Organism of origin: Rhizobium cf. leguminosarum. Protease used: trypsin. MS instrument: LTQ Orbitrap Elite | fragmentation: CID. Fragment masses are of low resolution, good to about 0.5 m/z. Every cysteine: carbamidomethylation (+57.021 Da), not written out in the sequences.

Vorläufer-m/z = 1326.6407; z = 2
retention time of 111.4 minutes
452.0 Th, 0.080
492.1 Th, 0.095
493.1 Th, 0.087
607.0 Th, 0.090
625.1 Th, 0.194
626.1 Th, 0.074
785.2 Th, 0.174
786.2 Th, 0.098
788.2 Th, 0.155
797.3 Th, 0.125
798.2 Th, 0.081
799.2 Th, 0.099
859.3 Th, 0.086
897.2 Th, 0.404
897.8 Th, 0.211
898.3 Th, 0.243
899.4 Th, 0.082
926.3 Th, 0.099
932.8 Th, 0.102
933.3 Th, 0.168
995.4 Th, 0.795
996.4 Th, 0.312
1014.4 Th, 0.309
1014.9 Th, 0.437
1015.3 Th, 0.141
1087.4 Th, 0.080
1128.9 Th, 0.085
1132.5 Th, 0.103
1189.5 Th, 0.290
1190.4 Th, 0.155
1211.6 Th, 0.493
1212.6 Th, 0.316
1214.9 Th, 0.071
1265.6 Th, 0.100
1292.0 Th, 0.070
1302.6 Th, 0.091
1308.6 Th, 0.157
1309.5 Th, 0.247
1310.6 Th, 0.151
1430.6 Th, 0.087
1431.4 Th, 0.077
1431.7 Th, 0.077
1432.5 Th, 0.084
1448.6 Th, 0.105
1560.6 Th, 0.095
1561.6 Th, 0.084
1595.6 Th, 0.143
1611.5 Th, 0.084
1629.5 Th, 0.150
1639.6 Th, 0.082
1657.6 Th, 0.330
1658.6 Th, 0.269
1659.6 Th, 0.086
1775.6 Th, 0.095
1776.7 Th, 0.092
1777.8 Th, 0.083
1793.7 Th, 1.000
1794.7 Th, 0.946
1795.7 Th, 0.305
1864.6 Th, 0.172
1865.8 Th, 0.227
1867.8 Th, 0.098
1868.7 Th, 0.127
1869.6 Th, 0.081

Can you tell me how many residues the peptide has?
24 residues.

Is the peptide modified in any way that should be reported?
Yes. What should be reported: cyclisation to pyroglutamate on the N-terminus.

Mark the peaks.
1793.7 is y16, 1794.7 is y16 13C, 995.4 is y9, 1014.9 is y18++, 897.2 is y16++, 1657.6 is b15, 996.4 is y9 13C, 1189.5 is y11, 1658.6 is b15 13C, 898.3 is y8, 1865.8 is y17 13C, 625.1 is b6, 785.2 is y7, 1864.6 is y17, 933.3 is y17++, 788.2 is b7, 1190.4 is y11 13C, 1595.6 is y14, 1868.7 is b17 13C, 1448.6 is y13, 1132.5 is y10, 786.2 is y7 13C, 1867.8 is b17, 492.1 is b5-H2O, 1430.6 is y13-H2O, 859.3 is b8, 899.4 is y8 13C, 1639.6 is b15-H2O, 452.0 is y4, 626.1 is b6 13C, 1214.9 is y22++

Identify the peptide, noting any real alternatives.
{"(-17.03)-QLATLDYAPTFQMGHPIAFDFASK": "99%"}

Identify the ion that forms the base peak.
That's y16 at m/z 1793.7, in other words the last 16 residues (PTFQMGHPIAFDFASK), charge 1+.

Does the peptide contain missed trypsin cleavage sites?
There are none.

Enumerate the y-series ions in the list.
y4, y7, y8, y9, y10, y11, y13, y14, y16, y17, y18 and y22.

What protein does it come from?
Aspartate aminotransferase family protein (B5P46_02305, A0A4Q1UE01, Rhizobium leguminosarum), residues 74 to 97; number of other genes with the same peptide: 9.